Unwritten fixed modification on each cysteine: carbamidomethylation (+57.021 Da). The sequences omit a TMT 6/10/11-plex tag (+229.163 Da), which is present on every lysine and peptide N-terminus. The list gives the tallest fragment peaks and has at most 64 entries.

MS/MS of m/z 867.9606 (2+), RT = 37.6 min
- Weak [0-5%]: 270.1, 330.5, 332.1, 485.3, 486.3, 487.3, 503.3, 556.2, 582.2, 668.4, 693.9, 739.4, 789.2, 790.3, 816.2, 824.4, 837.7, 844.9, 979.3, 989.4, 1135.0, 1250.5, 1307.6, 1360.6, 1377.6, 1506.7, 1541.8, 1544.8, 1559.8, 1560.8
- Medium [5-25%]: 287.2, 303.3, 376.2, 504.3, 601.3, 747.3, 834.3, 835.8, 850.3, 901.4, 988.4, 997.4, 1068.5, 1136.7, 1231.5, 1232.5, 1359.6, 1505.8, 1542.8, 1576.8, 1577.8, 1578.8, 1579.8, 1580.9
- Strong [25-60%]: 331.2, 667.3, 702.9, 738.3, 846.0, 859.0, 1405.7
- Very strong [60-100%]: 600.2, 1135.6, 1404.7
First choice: TPGDFSYAYQK
Certainty: 99%
Also possible: none
Modifications: only the fixed ones; Molecular formula: C75[13C]8H121N15[15N]2O23; Calculated mass: 1733.9030 Da; Share of listed intensity explained: 78%; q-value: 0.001; Protein: Microtubule-associated protein 1B (MAP1B, P46821); Position in protein: 1864-1874; Organism: Homo sapiens; Measured neutral mass: 1733.907 Da; Order not fixed by the main ion series: none
Annotated peaks: 376.2 y1 +K | 504.3 y2 +Q | 667.3 y3 +Y | 738.3 y4 +A | 901.4 y5 +Y | 988.4 y6 +S | 1135.6 y7 +F | 1250.5 y8 +D | 1307.6 y9 +G | 1404.7 y10 +P | 702.9 y10^2 | 331.2 b1 +T | 485.3 b3 +PG | 600.2 b4 +D | 747.3 b5 +F | 834.3 b6 +S | 997.4 b7 +Y | 1068.5 b8 +A | 1231.5 b9 +Y | 1359.6 b10 +Q | 486.3 y2-H2O | 487.3 y2-NH3 | 582.2 b4-H2O | 303.3 a1 | 859.0 precursor-H2O^2 | 601.3 b4 iso1 | 668.4 y3 iso1 | 739.4 y4 iso1 | 989.4 y6 iso1 | 1136.7 y7 iso1 | 1360.6 b10 iso1 | 1405.7 y10 iso1

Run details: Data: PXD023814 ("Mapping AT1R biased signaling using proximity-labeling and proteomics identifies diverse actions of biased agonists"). This one is from Homo sapiens. The study maps proteins near the angiotensin II type 1 receptor (AT1R) after stimulation with six ligands of different bias (full agonist, partial agonist, G protein-biased and beta-arrestin-biased agonists) at 90 s, 10 min and 60 min, using APEX peroxidase proximity labeling in receptor-overexpressing cells. Biotinylated proteins were enriched and quantified by multiplexed TMT proteomics, with four independent experiments per time point. Doxycycline-induced AT1R-APEX cells, biotin-phenol/H2O2 labeling, TCA precipitation, streptavidin enrichment, LysC/trypsin on-bead digestion, SL-TMT labeling and pooling, Sep-Pak C18; Orbitrap Fusion / Fusion Lumos LC-MS/MS. The sample: material: cells (streptavidin-enriched proximity-labeled proteins); genotype: doxycycline-inducible AT1R-APEX overexpression; extract: biotin-streptavidin enrichment; method: TMT multiplexed labeling, Orbitrap. Protease used: trypsin. Fragmentation = CID. Fragments were measured at unit resolution, so match them within 0.5 m/z.